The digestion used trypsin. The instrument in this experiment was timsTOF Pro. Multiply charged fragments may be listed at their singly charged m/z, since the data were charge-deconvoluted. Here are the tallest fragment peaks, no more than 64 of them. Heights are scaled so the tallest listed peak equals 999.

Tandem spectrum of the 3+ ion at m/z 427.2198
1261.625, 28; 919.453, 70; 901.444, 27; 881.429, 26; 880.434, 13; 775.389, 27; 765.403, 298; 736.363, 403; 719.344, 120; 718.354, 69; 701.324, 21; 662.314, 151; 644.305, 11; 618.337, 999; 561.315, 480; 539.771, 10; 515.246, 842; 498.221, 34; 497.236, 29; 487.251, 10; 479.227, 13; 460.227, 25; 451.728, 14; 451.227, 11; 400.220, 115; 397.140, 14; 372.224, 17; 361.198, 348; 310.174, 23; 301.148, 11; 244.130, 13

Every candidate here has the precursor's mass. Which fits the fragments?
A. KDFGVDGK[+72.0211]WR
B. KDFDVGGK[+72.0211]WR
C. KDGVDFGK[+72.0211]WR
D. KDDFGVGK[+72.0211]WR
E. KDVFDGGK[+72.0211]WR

C, sequence KDGVDFGK[+72.0211]WR. Matches among the b and y ions: 8 for A, 8 for B, 12 for C, 8 for D and 8 for E.

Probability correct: 0.90
Peak annotations:
361.198 y2
561.315 y3
618.337 y4
765.403 y5
880.434 y6
244.130 b2
301.148 b3
400.220 b4
515.246 b5
662.314 b6
919.453 b8
460.227 b8 2+
497.236 b5-H2O
498.221 b5-NH3
644.305 b6-H2O
701.324 b7-H2O
901.444 b8-H2O
451.227 b8-H2O 2+
372.224 a4
487.251 a5